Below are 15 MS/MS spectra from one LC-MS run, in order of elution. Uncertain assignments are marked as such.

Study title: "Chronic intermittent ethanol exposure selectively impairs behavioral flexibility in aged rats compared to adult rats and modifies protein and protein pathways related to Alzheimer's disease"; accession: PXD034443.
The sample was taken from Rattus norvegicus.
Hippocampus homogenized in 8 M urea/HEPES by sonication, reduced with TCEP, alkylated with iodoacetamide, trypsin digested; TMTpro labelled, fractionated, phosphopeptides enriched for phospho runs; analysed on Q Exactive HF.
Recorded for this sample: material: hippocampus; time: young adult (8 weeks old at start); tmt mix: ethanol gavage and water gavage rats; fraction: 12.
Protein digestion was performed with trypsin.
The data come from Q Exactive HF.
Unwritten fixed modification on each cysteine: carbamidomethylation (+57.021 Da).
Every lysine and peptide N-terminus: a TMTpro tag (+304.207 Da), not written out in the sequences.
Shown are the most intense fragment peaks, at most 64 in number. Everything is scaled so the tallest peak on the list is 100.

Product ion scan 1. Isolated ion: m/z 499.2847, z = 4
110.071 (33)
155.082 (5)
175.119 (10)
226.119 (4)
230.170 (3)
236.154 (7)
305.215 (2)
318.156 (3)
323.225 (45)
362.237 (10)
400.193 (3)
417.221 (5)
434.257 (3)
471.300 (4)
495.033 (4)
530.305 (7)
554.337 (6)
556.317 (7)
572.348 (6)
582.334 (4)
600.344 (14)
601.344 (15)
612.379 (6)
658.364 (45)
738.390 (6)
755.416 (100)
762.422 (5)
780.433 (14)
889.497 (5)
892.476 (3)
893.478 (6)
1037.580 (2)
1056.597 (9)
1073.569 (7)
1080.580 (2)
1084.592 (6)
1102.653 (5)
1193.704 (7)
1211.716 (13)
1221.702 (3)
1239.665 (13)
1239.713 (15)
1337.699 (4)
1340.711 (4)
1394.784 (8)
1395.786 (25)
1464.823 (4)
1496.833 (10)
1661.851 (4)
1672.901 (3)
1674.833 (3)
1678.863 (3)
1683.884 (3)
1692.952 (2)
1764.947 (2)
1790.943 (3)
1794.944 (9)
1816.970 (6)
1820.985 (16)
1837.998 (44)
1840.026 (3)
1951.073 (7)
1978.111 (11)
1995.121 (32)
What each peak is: no assignments
What it could be: unidentified

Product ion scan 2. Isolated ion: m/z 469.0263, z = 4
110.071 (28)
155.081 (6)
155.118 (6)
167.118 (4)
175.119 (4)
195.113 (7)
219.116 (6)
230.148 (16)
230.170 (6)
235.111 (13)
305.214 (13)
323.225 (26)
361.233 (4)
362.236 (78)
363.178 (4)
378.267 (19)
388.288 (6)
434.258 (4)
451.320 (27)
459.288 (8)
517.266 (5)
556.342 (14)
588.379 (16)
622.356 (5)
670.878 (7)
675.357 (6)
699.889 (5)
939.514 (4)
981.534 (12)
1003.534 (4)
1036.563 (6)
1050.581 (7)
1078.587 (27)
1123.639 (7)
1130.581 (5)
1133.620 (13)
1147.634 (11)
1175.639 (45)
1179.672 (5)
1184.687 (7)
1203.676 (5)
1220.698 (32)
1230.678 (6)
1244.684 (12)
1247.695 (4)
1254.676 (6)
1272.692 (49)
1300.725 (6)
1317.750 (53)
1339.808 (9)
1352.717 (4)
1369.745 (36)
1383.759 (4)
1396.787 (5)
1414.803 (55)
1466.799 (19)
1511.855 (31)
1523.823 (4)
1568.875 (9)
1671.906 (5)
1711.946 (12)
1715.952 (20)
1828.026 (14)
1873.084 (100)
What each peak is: no assignments
What it could be: no confident match

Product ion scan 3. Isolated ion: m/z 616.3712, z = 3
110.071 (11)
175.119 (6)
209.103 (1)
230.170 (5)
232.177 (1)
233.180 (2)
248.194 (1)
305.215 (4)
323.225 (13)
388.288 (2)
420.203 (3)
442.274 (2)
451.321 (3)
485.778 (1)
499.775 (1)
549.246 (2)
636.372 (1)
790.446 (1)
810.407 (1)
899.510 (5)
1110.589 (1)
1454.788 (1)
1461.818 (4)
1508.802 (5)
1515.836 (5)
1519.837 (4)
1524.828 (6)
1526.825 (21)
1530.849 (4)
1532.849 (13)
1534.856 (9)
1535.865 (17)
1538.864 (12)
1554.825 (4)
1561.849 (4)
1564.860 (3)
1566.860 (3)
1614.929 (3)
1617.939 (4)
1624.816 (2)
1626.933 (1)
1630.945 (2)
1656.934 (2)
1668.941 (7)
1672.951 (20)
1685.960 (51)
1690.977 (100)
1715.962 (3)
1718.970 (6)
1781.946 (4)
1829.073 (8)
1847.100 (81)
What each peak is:
175.119 → y1 +R
420.203 → y3 +MN
549.246 → y4 +E
1110.589 → y6 +KE
1847.100 → parent
305.215 → tag ion
What it could be:
* KKEEMNR (likely, 80%)

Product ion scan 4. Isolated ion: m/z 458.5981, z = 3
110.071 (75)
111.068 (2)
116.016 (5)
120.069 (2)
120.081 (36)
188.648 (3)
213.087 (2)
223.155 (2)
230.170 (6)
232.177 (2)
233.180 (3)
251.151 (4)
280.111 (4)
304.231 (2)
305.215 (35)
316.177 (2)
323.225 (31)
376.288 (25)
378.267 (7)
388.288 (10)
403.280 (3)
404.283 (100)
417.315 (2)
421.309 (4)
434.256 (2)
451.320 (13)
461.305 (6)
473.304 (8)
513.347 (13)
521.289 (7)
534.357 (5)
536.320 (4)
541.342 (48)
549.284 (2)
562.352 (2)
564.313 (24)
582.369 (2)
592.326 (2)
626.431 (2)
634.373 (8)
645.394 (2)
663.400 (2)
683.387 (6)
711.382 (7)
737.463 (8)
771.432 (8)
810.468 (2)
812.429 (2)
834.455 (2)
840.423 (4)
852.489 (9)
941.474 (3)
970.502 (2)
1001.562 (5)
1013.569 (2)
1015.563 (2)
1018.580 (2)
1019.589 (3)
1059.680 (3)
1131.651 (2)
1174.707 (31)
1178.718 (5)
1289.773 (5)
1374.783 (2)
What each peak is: no assignments
What it could be: not identified

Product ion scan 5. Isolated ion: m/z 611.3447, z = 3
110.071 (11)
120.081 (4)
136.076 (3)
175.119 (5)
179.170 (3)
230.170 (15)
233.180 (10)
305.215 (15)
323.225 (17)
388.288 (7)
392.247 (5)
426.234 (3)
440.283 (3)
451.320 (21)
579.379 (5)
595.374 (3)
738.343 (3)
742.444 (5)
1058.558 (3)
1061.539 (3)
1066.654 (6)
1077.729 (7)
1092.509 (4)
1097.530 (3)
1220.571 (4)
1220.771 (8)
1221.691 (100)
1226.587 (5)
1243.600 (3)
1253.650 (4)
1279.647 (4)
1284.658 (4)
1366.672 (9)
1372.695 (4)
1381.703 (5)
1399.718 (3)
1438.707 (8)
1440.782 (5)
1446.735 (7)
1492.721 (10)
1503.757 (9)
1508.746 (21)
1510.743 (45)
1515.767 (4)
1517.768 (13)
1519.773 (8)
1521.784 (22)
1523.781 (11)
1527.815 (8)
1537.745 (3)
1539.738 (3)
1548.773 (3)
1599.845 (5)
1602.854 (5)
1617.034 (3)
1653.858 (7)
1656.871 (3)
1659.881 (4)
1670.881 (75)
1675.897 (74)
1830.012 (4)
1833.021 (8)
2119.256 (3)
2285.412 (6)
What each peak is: no assignments
What it could be: unassigned

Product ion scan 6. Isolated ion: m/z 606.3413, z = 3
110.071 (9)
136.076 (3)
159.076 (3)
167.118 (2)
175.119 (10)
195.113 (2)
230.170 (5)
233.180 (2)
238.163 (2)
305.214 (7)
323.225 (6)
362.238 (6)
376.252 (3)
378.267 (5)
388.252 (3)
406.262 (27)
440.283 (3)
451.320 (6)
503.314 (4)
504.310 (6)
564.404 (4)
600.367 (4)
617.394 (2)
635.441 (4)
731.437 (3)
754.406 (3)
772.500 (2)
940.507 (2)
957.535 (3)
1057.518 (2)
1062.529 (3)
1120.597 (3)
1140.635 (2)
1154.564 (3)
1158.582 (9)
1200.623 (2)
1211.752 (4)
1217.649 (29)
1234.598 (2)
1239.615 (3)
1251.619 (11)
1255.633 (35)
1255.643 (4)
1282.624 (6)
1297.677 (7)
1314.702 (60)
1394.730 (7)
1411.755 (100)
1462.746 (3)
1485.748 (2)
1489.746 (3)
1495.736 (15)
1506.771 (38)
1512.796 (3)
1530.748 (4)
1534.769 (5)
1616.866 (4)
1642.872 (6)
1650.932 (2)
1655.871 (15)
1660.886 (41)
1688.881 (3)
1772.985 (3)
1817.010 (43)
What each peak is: no assignments
What it could be: no peptide assigned

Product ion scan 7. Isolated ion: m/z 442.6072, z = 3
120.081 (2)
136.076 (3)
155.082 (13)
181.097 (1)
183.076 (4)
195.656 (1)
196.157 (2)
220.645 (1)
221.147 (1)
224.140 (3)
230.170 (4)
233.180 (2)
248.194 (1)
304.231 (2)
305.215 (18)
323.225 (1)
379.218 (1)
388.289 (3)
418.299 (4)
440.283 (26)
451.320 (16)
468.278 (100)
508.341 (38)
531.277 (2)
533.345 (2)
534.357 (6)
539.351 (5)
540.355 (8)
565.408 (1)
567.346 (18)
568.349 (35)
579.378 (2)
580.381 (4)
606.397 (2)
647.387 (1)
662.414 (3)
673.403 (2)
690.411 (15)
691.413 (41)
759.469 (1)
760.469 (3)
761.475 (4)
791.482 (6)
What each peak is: no assignments
What it could be: unidentified

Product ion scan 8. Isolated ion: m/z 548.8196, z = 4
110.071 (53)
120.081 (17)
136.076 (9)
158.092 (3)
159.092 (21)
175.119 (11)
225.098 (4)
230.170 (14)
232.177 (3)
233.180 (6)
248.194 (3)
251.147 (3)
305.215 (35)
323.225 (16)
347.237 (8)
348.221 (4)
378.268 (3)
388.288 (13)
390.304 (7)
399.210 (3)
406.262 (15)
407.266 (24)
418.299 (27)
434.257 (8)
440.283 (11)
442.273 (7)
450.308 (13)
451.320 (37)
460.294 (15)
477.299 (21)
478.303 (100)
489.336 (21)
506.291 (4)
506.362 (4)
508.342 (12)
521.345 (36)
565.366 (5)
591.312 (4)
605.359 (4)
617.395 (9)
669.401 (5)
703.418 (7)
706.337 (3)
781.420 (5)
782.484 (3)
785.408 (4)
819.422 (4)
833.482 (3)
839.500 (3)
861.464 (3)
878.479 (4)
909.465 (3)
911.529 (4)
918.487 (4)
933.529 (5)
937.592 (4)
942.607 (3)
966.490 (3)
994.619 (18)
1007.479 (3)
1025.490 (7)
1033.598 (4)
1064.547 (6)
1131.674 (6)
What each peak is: no assignments
What it could be: none found

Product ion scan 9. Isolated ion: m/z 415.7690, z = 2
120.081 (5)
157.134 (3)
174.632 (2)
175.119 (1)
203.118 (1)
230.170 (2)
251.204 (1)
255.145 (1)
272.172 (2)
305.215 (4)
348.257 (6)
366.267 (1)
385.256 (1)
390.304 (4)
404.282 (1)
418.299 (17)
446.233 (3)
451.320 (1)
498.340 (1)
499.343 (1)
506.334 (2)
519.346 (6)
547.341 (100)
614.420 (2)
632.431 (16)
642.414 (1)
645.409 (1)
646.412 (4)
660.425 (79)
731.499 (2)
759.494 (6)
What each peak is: no assignments
What it could be: not identified

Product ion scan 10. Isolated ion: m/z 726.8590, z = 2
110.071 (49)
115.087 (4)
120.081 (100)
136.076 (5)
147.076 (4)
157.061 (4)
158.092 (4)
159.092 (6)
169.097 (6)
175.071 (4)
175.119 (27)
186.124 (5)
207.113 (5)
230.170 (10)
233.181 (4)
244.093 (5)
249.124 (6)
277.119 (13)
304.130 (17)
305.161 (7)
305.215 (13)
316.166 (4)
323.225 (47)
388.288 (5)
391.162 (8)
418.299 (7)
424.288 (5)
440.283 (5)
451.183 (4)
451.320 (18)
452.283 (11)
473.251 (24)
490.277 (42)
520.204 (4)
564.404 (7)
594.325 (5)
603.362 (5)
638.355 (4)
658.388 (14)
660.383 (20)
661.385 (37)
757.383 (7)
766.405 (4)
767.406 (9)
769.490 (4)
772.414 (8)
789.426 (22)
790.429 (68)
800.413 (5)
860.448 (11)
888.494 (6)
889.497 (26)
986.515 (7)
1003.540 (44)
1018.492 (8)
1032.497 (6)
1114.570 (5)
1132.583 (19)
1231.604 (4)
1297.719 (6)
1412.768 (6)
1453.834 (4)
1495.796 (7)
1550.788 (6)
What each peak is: no assignments
What it could be: no peptide assigned

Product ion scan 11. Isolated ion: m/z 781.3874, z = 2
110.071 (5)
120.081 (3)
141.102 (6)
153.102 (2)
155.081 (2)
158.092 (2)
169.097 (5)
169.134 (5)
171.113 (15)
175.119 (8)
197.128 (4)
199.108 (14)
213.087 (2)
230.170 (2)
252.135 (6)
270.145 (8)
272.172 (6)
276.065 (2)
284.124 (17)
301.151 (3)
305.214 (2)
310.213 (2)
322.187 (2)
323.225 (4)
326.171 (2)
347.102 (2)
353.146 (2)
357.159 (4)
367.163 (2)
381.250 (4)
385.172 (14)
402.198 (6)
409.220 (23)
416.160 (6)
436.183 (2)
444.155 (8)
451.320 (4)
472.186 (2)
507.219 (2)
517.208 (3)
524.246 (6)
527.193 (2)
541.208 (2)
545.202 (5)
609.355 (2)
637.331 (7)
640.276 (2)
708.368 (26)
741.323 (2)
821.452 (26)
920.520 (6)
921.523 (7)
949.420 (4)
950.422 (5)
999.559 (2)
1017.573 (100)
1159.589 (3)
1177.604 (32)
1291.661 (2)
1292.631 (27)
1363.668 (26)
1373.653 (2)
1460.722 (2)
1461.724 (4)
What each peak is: no assignments
What it could be: no peptide assigned

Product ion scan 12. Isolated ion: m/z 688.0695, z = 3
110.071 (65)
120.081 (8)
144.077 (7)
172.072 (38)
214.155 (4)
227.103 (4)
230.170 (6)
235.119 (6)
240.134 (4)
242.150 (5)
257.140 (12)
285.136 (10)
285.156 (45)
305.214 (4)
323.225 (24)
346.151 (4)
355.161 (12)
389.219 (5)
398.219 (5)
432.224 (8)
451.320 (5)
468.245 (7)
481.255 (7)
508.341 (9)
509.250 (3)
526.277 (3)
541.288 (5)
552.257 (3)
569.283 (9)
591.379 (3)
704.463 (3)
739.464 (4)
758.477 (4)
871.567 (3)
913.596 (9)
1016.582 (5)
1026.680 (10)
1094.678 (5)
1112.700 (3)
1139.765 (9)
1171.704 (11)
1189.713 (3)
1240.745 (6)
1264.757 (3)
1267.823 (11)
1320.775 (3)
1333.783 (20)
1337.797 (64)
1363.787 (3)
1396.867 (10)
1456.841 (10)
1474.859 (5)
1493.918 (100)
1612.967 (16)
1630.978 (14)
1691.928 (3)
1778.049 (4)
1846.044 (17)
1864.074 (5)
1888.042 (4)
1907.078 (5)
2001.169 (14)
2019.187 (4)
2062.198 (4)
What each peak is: no assignments
What it could be: unassigned

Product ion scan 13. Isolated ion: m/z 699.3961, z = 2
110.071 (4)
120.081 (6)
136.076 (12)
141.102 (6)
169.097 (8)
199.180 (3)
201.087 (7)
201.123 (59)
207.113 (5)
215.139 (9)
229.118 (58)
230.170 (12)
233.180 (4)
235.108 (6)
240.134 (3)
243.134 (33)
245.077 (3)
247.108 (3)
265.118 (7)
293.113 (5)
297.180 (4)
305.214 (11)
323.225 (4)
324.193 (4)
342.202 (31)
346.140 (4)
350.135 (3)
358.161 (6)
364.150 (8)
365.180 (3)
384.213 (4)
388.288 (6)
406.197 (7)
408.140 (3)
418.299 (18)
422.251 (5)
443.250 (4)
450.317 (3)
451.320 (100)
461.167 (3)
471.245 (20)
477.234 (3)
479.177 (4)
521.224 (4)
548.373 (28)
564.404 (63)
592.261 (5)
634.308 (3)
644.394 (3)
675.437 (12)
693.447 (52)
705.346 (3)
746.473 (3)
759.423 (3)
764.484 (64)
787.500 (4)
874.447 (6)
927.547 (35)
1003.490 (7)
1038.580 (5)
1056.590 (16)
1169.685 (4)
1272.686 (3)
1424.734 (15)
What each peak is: no assignments
What it could be: none found

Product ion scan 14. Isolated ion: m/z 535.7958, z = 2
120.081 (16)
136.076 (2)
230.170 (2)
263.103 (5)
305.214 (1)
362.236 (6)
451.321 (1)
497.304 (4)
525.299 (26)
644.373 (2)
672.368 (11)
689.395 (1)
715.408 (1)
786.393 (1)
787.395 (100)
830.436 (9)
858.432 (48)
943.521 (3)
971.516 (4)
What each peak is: no assignments
What it could be: none found

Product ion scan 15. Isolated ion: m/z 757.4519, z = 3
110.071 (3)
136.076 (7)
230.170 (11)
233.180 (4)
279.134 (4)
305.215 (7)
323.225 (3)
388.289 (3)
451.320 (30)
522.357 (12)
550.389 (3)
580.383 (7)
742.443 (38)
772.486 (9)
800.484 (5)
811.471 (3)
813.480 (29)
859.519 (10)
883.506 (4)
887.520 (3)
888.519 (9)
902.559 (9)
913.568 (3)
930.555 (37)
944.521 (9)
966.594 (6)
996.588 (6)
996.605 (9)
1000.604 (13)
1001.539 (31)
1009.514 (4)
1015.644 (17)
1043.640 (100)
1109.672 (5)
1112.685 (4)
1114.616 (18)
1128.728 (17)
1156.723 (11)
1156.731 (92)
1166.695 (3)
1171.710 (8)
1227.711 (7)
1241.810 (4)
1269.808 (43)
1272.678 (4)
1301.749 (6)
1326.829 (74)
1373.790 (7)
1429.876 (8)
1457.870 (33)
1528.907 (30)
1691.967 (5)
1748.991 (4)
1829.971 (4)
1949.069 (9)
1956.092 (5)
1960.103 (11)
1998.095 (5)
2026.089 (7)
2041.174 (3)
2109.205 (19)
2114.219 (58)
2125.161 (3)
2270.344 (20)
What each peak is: no assignments
What it could be: no peptide assigned